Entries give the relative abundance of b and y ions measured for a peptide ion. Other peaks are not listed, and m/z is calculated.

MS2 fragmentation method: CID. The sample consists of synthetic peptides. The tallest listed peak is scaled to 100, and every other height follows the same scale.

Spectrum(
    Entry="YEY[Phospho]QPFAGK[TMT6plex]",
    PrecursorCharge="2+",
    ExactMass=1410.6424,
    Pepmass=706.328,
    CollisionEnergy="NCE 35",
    peaks=[(293.1132,4,"b2"),(374.7314,2,"y5++"),(376.2757,17,"y1"),(433.2972,41,"y2"),(438.7607,2,"y6++"),(504.3343,26,"y3"),(536.1429,14,"b3"),(560.2755,5,"y7++"),(624.7968,3,"y8++"),(651.4027,6,"y4"),(664.2014,69,"b4"),(748.4555,100,"y5"),(761.2542,2,"b5"),(876.5141,8,"y6"),(908.3226,8,"b6"),(979.3597,17,"b7"),(1036.3812,5,"b8"),(1119.5437,6,"y7")]
)

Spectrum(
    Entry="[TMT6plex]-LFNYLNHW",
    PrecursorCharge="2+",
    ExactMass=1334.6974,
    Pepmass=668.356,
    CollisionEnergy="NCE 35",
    peaks=[(205.0972,2,"y1"),(342.1561,19,"y2"),(343.2543,7,"b1"),(456.1990,10,"y3"),(490.3227,4,"b2"),(566.3110,74,"b7++"),(569.2831,3,"y4"),(604.3656,11,"b3"),(732.3464,2,"y5"),(767.4290,20,"b4"),(846.3893,2,"y6"),(880.5130,38,"b5"),(993.4577,7,"y7"),(994.5559,100,"b6"),(1131.6149,9,"b7")]
)

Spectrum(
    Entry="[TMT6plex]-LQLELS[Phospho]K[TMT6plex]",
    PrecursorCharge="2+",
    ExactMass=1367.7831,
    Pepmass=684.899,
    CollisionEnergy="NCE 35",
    peaks=[(343.2543,38,"b1"),(376.2757,45,"y1"),(449.7460,3,"y5++"),(471.3128,8,"b2"),(513.7753,3,"y6++"),(543.2741,8,"y2"),(584.3969,11,"b3"),(656.3582,100,"y3"),(713.4395,17,"b4"),(785.4008,2,"y4"),(826.5236,10,"b5"),(898.4848,6,"y5"),(993.5219,6,"b6"),(1026.5433,3,"y6")]
)

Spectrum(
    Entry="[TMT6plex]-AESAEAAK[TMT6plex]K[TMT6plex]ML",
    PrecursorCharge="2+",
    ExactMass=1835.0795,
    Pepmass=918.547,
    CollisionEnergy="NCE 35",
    peaks=[(301.2073,3,"b1"),(430.2499,7,"b2"),(517.2819,3,"b3"),(524.8513,2,"y5++"),(560.3698,9,"y6++"),(588.3190,7,"b4"),(608.8505,2,"b8++"),(620.4003,6,"y3"),(624.8911,2,"y7++"),(660.4097,7,"y8++"),(703.9257,12,"y9++"),(717.3616,12,"b5"),(768.4470,5,"y10++"),(787.4795,100,"b9++"),(788.3987,20,"b6"),(852.9997,42,"b10++"),(859.4359,8,"b7"),(977.6582,6,"y4"),(1048.6953,7,"y5"),(1119.7324,9,"y6"),(1216.6937,4,"b8"),(1248.7750,5,"y7"),(1319.8121,2,"y8"),(1406.8441,6,"y9"),(1535.8867,3,"y10")]
)

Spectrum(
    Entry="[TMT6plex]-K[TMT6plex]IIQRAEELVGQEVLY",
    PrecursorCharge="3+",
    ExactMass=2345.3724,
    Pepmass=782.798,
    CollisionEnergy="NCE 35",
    peaks=[(295.1652,5,"y2"),(649.4214,3,"b7++"),(708.3563,2,"y6"),(713.9427,7,"b8++"),(770.4848,7,"b9++"),(820.0190,33,"b10++"),(848.5297,5,"b11++"),(912.5590,15,"b12++"),(941.6548,2,"b4"),(977.0803,70,"b13++"),(1026.6145,100,"b14++"),(1083.1565,18,"b15++")]
)

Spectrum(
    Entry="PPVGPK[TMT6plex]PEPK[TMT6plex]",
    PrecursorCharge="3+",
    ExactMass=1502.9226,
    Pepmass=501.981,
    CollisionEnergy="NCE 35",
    peaks=[(195.1128,1,"b2"),(237.1679,1,"y2++"),(294.1812,5,"b3"),(350.2156,8,"y4++"),(351.2027,5,"b4"),(376.2757,10,"y1"),(403.2603,48,"b6++"),(448.2554,3,"b5"),(451.7867,5,"b7++"),(473.3285,58,"y2"),(516.3080,15,"b8++"),(528.8445,5,"y5++"),(564.8344,3,"b9++"),(577.3709,40,"y6++"),(602.3711,3,"y3"),(605.8817,100,"y7++"),(655.4158,47,"y8++"),(699.4238,36,"y4"),(703.9422,52,"y9++")]
)